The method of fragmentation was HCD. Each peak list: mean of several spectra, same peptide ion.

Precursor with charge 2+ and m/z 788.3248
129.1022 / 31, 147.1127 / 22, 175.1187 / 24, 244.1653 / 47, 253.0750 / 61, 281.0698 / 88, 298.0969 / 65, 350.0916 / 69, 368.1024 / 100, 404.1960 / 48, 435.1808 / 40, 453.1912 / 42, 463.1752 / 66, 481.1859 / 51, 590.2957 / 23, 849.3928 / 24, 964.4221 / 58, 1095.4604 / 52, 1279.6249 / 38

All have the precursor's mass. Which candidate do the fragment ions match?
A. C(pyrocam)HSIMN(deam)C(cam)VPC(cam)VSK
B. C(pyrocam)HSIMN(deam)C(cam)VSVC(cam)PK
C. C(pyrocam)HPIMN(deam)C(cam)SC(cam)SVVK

B. A count of matched b and y ions gives 8 for A, 10 for B and 2 for C.

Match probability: 0.99
What each peak is: {"y1+": 147.1127, "y2+": 244.1653, "y3+": 404.1960, "y5+": 590.2957, "y7+": 849.3928, "y8+": 964.4221, "y9+": 1095.4604, "b2+": 281.0698, "b3+": 368.1024, "b4+": 481.1859, "y1-H2O+": 129.1022, "b3-H2O+": 350.0916, "b4-H2O+": 463.1752, "a2+": 253.0750, "a4+": 453.1912}